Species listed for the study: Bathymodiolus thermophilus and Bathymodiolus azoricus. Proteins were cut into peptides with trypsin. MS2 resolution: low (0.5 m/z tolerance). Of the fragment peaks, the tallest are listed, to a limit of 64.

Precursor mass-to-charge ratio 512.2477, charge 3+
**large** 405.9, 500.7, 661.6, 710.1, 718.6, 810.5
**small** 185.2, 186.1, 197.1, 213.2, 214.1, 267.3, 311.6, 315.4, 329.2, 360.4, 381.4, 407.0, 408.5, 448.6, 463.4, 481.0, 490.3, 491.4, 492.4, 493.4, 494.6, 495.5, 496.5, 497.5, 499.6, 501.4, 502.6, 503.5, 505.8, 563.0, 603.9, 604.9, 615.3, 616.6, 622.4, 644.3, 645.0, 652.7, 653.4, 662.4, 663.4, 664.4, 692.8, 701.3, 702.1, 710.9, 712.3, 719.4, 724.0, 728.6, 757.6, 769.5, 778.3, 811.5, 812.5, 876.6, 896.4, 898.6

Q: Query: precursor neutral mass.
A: First m/z − 1.00728, then × 3: 1533.721 Da.

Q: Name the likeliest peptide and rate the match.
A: VNDGNHEFIQSFK
Assignment confidence: very strong, 99%

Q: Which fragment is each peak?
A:
mz,ion
661.6,y11++
718.6,y12++
603.9,y10++
214.1,b2+
491.4,y4-H2O+
622.4,y5+
769.5,y6+
492.4,y4-H2O+ M+1
329.2,b3+
898.6,y7+

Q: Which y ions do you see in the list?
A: y5, y6, y7, y10, y11 and y12.

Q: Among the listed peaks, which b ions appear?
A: b2 and b3.

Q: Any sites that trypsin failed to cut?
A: None were missed.